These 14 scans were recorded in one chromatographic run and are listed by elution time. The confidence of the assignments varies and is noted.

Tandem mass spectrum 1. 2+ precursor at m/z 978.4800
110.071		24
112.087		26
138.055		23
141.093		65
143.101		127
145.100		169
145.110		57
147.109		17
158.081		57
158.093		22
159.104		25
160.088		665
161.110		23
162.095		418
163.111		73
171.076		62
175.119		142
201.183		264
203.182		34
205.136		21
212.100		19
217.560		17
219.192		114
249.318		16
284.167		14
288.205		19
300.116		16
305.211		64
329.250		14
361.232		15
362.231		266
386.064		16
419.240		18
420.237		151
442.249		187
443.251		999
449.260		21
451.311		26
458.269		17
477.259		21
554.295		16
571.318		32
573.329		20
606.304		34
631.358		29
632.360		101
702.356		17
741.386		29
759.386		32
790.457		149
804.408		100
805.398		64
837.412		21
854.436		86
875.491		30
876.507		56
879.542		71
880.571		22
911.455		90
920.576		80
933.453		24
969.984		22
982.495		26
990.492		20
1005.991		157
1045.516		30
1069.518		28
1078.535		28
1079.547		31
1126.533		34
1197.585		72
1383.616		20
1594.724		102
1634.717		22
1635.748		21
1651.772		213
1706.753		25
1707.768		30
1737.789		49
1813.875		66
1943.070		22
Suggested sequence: [iTRAQ8plex]-GPNGEAGSAGP[Oxidation]P[Oxidation]GP[Oxidation]P[Oxidation]GLR
ID confidence: medium, 75%
Measured neutral mass: 1954.945 Da
What each peak is:
imm. R-NH3	112.09
y1-NH3	158.09
y1	175.12
y2	288.21
tag ion	305.21
b1	362.23
y4	458.27
y5-NH3	554.30
y5	571.32
b3	573.33
y7	741.39
b5	759.39
y8-NH3	837.41
y8	854.44
y9	911.46
precursor-NH3^2	969.98
y10	982.50
b9	1045.52
y11	1069.52
y12	1126.53
y13	1197.59
y17	1594.72
b16-NH3	1651.77

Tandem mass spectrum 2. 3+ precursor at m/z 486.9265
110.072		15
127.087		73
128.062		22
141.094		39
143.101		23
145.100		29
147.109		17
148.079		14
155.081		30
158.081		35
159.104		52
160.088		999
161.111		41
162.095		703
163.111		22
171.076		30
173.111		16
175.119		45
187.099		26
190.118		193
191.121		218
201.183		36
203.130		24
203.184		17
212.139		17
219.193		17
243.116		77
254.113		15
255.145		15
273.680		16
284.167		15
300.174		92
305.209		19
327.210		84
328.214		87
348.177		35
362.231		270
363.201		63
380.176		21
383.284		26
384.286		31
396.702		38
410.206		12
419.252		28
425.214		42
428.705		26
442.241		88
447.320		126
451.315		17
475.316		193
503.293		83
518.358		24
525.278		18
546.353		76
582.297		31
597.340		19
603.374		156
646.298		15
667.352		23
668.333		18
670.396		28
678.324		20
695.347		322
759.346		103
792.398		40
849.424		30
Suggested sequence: [iTRAQ8plex]-GLAGPP[Oxidation]GM[Oxidation]P[Oxidation]GPR
ID confidence: medium, 75%
Measured neutral mass: 1457.758 Da
What each peak is:
y1	175.12
y2-NH3	255.15
y7-CH4SO^2	348.18
b1	362.23
y7^2	380.18
y8-CH4SO^2	396.70
y4-NH3	425.21
y8^2	428.71
y4	442.24
a2	447.32
b2	475.32
a3	518.36
y5-CH4SO	525.28
b3	546.35
y6-CH4SO	582.30
b4	603.37
y6	646.30
y7-CH4SO	695.35
y7	759.35
y8-CH4SO	792.40
y9-CH4SO	849.42

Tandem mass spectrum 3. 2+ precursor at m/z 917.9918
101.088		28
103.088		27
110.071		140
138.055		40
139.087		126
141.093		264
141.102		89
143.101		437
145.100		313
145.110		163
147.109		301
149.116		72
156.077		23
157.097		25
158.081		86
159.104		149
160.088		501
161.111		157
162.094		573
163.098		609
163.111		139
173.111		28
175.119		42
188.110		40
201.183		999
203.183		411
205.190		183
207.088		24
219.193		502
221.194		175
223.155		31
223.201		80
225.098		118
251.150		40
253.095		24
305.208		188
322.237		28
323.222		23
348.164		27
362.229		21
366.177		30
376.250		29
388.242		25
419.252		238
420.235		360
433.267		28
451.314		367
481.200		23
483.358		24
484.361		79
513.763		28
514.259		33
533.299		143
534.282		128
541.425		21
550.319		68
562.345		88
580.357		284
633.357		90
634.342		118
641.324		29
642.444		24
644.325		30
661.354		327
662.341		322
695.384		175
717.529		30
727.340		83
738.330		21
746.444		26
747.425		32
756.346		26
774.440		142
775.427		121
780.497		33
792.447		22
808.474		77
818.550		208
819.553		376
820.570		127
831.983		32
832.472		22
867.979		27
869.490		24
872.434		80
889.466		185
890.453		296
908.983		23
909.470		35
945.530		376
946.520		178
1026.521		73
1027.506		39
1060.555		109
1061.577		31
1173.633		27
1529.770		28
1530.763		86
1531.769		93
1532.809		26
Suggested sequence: [iTRAQ8plex]-N[Deamidated]NQIDHIDEK[iTRAQ8plex]
ID confidence: very low, 35%
Not ruled out: [iTRAQ8plex]-NNQIDHIDEK[iTRAQ8plex] isolated at M+1 - very low, 30%; [iTRAQ8plex]-NNQ[Deamidated]IDHIDEK[iTRAQ8plex] - very low, 20%; [iTRAQ8plex]-NN[Deamidated]QIDHIDEK[iTRAQ8plex] - very low, 15%
Taxon: Homo sapiens; Measured neutral mass: 1833.969 Da
What each peak is for the first candidate:
imm. H	110.07
int IDH	366.18
b1	420.24
y1	451.31
int DHID	481.20
b6^2	514.26
b2	534.28
y2-H2O	562.35
y2	580.36
a3	634.34
b3-H2O	644.33
b3	662.34
y3	695.38
a4	747.43
b4	775.43
y4	808.47
b5-H2O	872.43
b5	890.45
precursor-H2O^2	908.98
precursor-NH3^2	909.47
y5	945.53
b6	1027.51
y6	1060.56
y7	1173.63

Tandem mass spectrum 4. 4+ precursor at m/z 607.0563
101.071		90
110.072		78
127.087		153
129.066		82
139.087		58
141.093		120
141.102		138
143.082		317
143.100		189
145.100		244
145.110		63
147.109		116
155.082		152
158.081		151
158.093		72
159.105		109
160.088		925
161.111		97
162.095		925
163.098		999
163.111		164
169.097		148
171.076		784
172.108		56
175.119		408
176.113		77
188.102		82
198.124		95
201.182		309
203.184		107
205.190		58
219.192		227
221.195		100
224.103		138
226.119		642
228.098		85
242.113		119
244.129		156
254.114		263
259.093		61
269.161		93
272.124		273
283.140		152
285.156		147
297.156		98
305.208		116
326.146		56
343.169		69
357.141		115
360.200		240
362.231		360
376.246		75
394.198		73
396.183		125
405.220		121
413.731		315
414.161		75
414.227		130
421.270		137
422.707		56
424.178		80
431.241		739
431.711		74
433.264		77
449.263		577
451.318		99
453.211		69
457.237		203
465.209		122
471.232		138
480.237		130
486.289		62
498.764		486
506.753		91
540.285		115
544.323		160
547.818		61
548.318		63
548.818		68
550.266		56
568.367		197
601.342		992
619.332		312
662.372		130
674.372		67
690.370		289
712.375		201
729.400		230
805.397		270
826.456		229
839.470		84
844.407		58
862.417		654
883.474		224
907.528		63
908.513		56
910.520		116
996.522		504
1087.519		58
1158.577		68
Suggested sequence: [iTRAQ8plex]-GSP[Oxidation]GADGPAGAP[Oxidation]GTP[Oxidation]GPQGIAGQR
ID confidence: medium, 75%
Measured neutral mass: 2424.196 Da
What each peak is:
imm. Q	101.07
y1-NH3	158.09
y1	175.12
int GPA	226.12
int P[Oxidation]GA	242.11
int P[Oxidation]GT-H2O	254.11
int P[Oxidation]GT	272.12
int GPQ	283.14
int PAGA	297.16
y3-NH3	343.17
int P[Oxidation]GAD	357.14
y3	360.20
b1	362.23
y8-NH3^2	405.22
y8^2	413.73
int P[Oxidation]GADG	414.16
a2	421.27
y4	431.24
b2	449.26
int P[Oxidation]GPQG	453.21
y10^2	498.76
y11-H2O^2	540.29
y5	544.32
y6	601.34
b4	619.33
b5	690.37
y7-NH3	712.38
y7	729.40
b6	805.40
y8	826.46
b7-H2O	844.41
b7	862.42
y9	883.47
y10	996.52
b10	1087.52
b11	1158.58

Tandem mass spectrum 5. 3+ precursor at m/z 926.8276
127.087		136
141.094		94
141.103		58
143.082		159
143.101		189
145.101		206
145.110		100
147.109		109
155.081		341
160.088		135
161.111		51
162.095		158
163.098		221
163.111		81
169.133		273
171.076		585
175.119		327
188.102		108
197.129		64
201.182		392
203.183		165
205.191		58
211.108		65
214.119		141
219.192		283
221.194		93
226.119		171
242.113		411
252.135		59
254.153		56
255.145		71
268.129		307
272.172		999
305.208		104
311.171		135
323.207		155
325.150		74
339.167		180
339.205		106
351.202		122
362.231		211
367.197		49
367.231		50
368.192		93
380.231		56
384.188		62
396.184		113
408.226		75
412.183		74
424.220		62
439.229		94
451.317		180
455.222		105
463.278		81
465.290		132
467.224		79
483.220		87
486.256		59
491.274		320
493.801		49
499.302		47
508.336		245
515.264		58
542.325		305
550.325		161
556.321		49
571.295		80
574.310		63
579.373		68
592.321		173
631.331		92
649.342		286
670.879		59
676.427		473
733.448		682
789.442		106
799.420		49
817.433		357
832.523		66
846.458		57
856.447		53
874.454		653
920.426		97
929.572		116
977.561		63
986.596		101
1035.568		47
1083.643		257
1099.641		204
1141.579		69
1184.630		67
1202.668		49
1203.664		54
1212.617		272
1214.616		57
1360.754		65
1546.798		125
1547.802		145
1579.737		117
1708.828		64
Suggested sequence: [iTRAQ8plex]-GETGPAGRPGEVGPPGPPGPAGEK[iTRAQ8plex] isolated at M+2
ID confidence: medium, 70%
Measured neutral mass: 2777.461 Da (M+2 peak)
What each peak is:
b1	362.23
y1	451.32
a2	463.28
b2	491.27
b3-H2O	574.31
b3	592.32
b4-H2O	631.33
b4	649.34
a6	789.44
b6-H2O	799.42
b6	817.43
a7	846.46
b7-H2O	856.45
b7	874.45
b10	1184.63

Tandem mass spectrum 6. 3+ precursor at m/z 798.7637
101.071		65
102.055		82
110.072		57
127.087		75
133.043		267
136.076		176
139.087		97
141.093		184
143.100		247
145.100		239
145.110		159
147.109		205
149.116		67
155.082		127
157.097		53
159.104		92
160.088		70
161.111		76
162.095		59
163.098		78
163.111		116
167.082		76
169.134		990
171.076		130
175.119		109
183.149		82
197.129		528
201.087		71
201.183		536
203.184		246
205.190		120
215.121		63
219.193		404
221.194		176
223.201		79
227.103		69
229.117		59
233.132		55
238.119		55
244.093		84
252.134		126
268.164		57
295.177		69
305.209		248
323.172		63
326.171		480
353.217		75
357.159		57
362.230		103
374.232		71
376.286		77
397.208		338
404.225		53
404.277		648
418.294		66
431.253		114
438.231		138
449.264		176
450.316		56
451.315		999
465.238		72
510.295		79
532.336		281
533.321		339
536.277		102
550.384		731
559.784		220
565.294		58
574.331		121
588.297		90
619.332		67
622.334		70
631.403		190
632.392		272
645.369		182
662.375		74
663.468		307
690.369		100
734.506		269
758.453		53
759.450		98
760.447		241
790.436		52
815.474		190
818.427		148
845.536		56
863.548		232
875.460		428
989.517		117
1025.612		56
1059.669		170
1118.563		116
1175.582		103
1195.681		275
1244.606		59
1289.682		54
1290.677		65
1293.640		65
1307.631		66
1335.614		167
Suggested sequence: [iTRAQ8plex]-VQ[Deamidated]VQDNEGC[Carbamidomethyl]PVEALVK[iTRAQ8plex]
ID confidence: medium, 70%
Not ruled out: [iTRAQ8plex]-VQVQ[Deamidated]DNEGC[Carbamidomethyl]PVEALVK[iTRAQ8plex] - very low, 30%
Taxon: Homo sapiens; Measured neutral mass: 2393.269 Da
What each peak is for the first candidate:
imm. Q	101.07
imm. E	102.06
imm. C(cam)	133.04
tag ion	305.21
int PVE	326.17
int C[Carbamidomethyl]PV	357.16
a1	376.29
int PVEA	397.21
b1	404.28
y1	451.32
b2	533.32
y2	550.38
y13^3	588.30
b3	632.39
y3	663.47
y4	734.51
b4	760.45
y5-H2O	845.54
y5	863.55
b6	989.52
y7	1059.67
b7	1118.56
b8	1175.58
b9	1335.61

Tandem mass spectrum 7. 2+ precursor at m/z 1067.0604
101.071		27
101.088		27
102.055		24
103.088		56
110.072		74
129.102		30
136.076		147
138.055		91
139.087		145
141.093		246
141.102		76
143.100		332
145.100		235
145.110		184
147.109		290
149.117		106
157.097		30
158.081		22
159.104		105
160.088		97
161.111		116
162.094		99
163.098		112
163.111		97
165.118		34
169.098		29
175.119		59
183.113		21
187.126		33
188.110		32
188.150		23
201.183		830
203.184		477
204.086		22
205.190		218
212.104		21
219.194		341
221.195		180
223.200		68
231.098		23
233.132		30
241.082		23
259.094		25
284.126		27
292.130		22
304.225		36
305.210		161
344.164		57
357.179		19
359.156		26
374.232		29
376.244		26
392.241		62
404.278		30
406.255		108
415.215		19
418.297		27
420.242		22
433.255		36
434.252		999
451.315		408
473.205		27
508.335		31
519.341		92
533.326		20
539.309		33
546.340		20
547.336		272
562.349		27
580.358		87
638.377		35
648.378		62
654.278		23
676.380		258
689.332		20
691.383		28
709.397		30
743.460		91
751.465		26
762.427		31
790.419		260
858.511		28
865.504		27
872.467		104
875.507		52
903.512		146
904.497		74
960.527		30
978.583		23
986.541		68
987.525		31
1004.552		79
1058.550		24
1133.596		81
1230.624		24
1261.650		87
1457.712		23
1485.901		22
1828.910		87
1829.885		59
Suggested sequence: [iTRAQ8plex]-EIENLTQ[Deamidated]QYEEK[iTRAQ8plex]
ID confidence: fairly high, 90%
Not ruled out: [iTRAQ8plex]-EIENLTQQ[Deamidated]YEEK[iTRAQ8plex] - very low, 5%
Taxon: Homo sapiens; Measured neutral mass: 2132.106 Da
What each peak is for the first candidate:
imm. Q	101.07
imm. E	102.06
imm. Y	136.08
tag ion	305.21
int TQ[Deamidated]Q	359.16
a1	406.26
b1	434.25
y1	451.32
a2	519.34
b2	547.34
y2-H2O	562.35
y2	580.36
a3	648.38
b3	676.38
y3-H2O	691.38
y3	709.40
a4	762.43
b4	790.42
y4	872.47
a5	875.51
b5	903.51
b6-H2O	986.54
b6-NH3	987.53
b6	1004.55
precursor-NH3^2	1058.55
b7	1133.60
b8	1261.65

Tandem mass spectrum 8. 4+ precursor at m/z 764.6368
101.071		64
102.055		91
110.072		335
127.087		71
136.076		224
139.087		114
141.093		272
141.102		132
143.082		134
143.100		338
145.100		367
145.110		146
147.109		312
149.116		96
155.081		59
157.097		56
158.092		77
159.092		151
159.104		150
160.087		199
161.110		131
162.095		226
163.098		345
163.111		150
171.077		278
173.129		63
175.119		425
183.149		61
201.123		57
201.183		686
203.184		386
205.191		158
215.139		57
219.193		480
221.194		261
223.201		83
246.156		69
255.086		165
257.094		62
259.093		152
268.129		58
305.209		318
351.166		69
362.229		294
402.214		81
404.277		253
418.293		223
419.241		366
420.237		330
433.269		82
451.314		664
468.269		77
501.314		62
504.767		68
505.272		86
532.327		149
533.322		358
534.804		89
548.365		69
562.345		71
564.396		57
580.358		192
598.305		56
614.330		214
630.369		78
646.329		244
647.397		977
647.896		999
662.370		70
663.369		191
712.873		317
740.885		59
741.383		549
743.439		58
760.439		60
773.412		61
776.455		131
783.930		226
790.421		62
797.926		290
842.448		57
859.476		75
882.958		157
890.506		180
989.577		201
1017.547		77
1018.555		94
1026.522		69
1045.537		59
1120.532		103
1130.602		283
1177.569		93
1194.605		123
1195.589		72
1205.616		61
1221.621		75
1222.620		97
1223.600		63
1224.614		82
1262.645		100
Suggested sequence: [iTRAQ8plex]-GPP[Oxidation]GRP[Oxidation]GLP[Oxidation]GADGLP[Oxidation]GPP[Oxidation]GTM[Oxidation]LMLPFR
ID confidence: very low, 35%
Measured neutral mass: 3054.518 Da
What each peak is:
y1-NH3	158.09
y1	175.12
int PP[Oxidation]G	268.13
b1	362.23
y3-NH3	402.21
y3	419.24
y4	532.33
b8^2	534.80
y11-CH4SO^2	614.33
y11^2	646.33
y5	663.37
b12^2	712.87
b13^2	741.38
y6	776.46
b14^2	797.93
b16^2	882.96
y9-CH4SO	1017.55
y9-CH4SO M+1	1018.56
y10-CH4SO	1130.60
y10-NH3	1177.57
y10	1194.61
y23-NH3^2	1205.62
b23^2	1262.65

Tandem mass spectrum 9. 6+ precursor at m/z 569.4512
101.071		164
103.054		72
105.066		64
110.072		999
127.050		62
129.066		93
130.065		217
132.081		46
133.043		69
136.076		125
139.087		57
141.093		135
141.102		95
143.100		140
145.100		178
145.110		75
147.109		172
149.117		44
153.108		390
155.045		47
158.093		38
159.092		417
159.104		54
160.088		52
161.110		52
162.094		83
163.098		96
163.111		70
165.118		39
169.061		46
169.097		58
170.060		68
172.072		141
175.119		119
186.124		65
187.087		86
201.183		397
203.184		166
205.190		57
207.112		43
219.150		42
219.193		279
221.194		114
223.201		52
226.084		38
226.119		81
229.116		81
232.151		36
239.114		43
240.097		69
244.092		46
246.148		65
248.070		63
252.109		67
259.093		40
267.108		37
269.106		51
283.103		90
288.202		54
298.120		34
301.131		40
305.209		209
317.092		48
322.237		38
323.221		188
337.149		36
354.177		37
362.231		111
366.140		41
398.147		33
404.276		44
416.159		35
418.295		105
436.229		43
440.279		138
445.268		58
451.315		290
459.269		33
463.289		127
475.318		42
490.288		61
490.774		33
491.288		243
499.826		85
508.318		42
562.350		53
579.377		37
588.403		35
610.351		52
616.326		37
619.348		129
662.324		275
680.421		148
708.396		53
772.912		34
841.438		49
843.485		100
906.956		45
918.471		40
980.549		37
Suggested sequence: [iTRAQ8plex]-WQQGNVFSC[Carbamidomethyl]SVMHEALHNHYTQK[iTRAQ8plex] isolated at M+2
ID confidence: fairly high, 95%
Measured neutral mass: 3410.664 Da (M+2 peak)
What each peak is:
imm. Q	101.07
imm. H	110.07
imm. C(cam)	133.04
imm. Y	136.08
imm. W	159.09
int MHE	398.15
int ALHN	436.23
y1	451.32
a1	463.29
y5^2	490.77
b1	491.29
y2-NH3	562.35
y2	579.38
y7^2	616.33
b2	619.35
y3	680.42
y9^2	708.40
y10^2	772.91
y11^2	841.44
y4	843.49
y12^2	906.96
b5	918.47
y5	980.55

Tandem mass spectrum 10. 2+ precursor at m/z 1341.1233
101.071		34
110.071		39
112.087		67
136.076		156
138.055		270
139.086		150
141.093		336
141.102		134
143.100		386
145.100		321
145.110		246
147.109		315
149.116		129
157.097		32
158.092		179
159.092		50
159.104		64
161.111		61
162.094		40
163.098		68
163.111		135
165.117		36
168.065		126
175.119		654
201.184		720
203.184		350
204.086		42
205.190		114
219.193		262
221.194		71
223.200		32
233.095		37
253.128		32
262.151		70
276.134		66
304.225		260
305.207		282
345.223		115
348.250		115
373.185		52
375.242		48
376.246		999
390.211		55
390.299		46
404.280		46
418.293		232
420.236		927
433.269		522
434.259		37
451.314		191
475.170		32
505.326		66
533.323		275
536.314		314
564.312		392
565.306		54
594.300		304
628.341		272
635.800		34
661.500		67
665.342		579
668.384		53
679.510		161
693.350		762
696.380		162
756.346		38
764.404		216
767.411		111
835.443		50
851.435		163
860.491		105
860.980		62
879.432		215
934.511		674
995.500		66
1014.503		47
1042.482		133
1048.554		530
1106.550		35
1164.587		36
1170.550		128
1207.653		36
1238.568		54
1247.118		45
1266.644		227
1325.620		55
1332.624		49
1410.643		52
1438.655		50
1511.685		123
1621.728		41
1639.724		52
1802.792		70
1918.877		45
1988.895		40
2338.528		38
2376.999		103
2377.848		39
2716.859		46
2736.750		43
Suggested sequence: [iTRAQ8plex]-AGMEWYQTC[Carbamidomethyl]SN[Deamidated]NGLVAGFQSR
ID confidence: low, 55%
Not ruled out: [iTRAQ8plex]-AGMEWYQTC[Carbamidomethyl]SNN[Deamidated]GLVAGFQSR - low, 40%
Taxon: Homo sapiens; Measured neutral mass: 2680.232 Da
What each peak is for the first candidate:
imm. Q	101.07
imm. R-NH3	112.09
imm. Y	136.08
y1-NH3	158.09
imm. W	159.09
y1	175.12
y2	262.15
int FQ	276.13
a1	348.25
y3-NH3	373.19
b1	376.25
y3	390.21
b2	433.27
a3	536.31
b3	564.31
y5	594.30
y6	665.34
b4	693.35
y14^2	756.35
y7	764.40
a5	851.44
b5	879.43
y9	934.51
a6	1014.50
b6	1042.48
y10	1048.55
b7	1170.55
precursor-NH3^2	1332.62
y13	1410.64
y14	1511.69
y15-H2O	1621.73
y15	1639.72
y16	1802.79
y17	1988.90

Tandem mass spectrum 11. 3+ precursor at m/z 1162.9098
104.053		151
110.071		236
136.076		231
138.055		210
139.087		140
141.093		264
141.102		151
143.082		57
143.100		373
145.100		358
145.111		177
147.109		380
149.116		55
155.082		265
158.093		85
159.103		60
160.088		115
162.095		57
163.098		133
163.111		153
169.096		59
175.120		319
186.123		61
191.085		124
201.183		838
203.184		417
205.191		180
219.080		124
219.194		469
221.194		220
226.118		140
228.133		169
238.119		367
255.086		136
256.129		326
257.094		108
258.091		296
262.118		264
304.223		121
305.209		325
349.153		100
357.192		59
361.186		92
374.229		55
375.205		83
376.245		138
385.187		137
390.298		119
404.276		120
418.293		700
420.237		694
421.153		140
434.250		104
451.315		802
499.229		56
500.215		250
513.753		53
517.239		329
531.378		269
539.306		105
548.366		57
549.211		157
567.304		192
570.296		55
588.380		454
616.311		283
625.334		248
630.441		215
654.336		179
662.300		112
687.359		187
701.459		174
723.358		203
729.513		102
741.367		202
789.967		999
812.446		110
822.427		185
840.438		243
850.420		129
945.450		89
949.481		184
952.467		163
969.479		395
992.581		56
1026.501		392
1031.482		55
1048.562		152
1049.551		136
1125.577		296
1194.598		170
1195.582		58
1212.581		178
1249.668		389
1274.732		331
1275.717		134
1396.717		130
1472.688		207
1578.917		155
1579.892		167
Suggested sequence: [iTRAQ8plex]-DFSSVEGVSMEPGTFNVFPC[Carbamidomethyl]YQLHK[iTRAQ8plex] isolated at M+3
ID confidence: fairly high, 95%
Not ruled out: [iTRAQ8plex]-DFSSVEGVSMEPGTFN[Deamidated]VFPC[Carbamidomethyl]YQLHK[iTRAQ8plex] isolated at M+2 - very low, 5%
Taxon: Homo sapiens; Measured neutral mass: 3485.708 Da (M+3 peak)
What each peak is for the first candidate:
imm. M	104.05
imm. H	110.07
imm. Y	136.08
int PGT-H2O	238.12
int PGT	256.13
tag ion	305.21
int FNV	361.19
b1	420.24
int PC[Carbamidomethyl]Y	421.15
y1	451.32
int PGTFN	517.24
a2	539.31
int PC[Carbamidomethyl]YQ	549.21
b2	567.30
y2	588.38
int PGTFNV	616.31
y7^2	625.33
b3	654.34
y3	701.46
b4-H2O	723.36
b4	741.37
a5	812.45
b5-H2O	822.43
b5	840.44
y13-NH3^2	949.48
b6	969.48
y5	992.58
b7	1026.50
b8	1125.58
b9-H2O	1194.60
y7	1249.67
y8	1396.72
b11	1472.69

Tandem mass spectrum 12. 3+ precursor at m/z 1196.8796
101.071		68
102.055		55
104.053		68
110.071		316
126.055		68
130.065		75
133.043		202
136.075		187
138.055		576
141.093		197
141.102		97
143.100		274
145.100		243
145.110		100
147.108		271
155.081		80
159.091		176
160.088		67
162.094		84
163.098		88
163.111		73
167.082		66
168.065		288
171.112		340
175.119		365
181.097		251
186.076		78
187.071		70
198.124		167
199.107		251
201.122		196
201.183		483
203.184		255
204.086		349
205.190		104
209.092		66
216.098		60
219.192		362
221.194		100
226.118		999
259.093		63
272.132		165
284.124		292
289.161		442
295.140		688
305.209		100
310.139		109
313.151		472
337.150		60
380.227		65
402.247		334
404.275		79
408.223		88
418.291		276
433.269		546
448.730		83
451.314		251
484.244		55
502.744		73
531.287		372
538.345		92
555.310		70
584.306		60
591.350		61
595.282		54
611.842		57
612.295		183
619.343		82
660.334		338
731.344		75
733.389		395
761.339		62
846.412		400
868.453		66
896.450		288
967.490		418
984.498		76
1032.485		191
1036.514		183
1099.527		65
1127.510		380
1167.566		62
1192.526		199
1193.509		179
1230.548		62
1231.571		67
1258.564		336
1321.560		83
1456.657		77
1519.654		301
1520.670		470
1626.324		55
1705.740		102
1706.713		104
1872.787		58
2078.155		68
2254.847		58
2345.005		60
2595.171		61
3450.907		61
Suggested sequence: [iTRAQ8plex]-QWNYAC[Carbamidomethyl]MPTPQSLGEPTEC[Carbamidomethyl]WWEEINR isolated at M+2
ID confidence: high, 99%
Taxon: Homo sapiens; Measured neutral mass: 3587.617 Da (M+2 peak)
What each peak is:
imm. Q	101.07
imm. E	102.06
imm. M	104.05
imm. C(cam)	133.04
imm. Y	136.08
imm. W	159.09
y1	175.12
y2-NH3	272.13
int GEP	284.12
y2	289.16
int PQS-H2O	295.14
tag ion	305.21
int PQS	313.15
y3	402.25
b1	433.27
y4	531.29
a2	591.35
int PQSLGE	612.30
b2	619.34
y5	660.33
b3	733.39
y6	846.41
b4	896.45
b5	967.49
y7	1032.49
a6	1099.53
b6	1127.51
y8	1192.53
y20^2	1230.55
b7	1258.56
y9	1321.56
b9	1456.66
y11	1519.65
y11 M+1	1520.67
y13	1705.74

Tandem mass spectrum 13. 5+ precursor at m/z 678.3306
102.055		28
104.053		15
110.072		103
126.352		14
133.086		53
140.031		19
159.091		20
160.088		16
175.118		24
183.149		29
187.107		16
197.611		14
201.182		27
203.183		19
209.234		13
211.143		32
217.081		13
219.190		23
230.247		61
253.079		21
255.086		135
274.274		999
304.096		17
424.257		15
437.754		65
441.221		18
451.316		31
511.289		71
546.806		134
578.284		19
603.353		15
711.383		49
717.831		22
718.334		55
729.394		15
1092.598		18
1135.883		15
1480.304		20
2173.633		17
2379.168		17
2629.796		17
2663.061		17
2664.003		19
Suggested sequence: [iTRAQ8plex]-RGENLFAITDEGMDVPLAMEEWHHER isolated at M+1
ID confidence: fairly high, 90%
Taxon: Homo sapiens; Measured neutral mass: 3386.617 Da (M+1 peak)
What each peak is:
imm. E	102.06
imm. M	104.05
imm. H	110.07
imm. W	159.09
y1	175.12
int GMD	304.10
b5^2	437.75
y3	441.22
b6^2	511.29
b7^2	546.81
y4	578.28
b8^2	603.35
b10^2	711.38
y11^2	717.83
y11^2 M+1	718.33
b7	1092.60

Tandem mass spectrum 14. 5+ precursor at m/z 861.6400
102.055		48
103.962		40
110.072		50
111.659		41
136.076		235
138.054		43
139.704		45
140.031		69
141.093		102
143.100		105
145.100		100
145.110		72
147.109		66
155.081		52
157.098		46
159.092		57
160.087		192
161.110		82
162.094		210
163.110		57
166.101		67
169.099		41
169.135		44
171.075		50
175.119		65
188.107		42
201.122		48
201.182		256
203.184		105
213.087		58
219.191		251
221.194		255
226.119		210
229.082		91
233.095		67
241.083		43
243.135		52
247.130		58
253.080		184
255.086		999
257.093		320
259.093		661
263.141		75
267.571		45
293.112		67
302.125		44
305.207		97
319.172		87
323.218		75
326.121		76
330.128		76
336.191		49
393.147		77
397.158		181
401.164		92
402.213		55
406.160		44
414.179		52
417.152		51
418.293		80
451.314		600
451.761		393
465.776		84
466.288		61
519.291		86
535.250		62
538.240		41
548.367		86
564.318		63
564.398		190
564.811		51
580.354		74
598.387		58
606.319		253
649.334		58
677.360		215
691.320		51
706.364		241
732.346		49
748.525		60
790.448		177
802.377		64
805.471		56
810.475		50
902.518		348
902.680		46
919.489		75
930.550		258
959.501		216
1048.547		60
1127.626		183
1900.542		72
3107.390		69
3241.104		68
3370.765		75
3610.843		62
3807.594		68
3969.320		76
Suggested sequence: unassigned
Measured neutral mass: 4303.164 Da

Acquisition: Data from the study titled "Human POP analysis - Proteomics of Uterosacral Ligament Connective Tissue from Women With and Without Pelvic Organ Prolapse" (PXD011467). Derived from Homo sapiens. Recorded for this sample: material: uterosacral ligament connective tissue. The protease here was trypsin. Measurements were performed with Q Exactive as the instrument.